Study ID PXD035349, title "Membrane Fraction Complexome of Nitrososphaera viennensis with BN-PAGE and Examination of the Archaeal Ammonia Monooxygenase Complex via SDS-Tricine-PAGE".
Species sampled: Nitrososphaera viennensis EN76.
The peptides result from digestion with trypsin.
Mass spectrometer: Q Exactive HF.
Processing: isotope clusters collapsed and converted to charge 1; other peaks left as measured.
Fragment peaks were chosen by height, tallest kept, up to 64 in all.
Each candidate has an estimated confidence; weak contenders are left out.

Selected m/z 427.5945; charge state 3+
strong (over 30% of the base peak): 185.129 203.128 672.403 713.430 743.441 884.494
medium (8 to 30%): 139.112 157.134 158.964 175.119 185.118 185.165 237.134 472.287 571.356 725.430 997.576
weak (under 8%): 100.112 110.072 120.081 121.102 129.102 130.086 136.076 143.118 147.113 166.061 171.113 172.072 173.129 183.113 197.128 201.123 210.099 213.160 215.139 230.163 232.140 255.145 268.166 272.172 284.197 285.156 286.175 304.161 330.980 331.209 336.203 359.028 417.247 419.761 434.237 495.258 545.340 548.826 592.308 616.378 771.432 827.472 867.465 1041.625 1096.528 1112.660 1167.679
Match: IAVLGNPAELKR
Confidence: 0.99
Formula: C57H101N17O16 | Mass error: +0.4 ppm | Intensity explained: 30% | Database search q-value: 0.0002 | Species: Nitrososphaera viennensis | Observed mass: 1279.762 Da | Order not shown by the fragments: E9-K11
Fragment annotation: 157.134 [a2]; 175.119 [y1]; 185.129 [b2]; 284.197 [b3]; 285.156 [internal LGN]; 434.237 [y8-NH3++]; 545.340 [y4]; 548.826 [y10++]; 616.378 [y5]; 713.430 [y6]; 827.472 [y7]; 867.465 [y8-NH3]; 884.494 [y8]; 997.576 [y9]; 1167.679 [y11]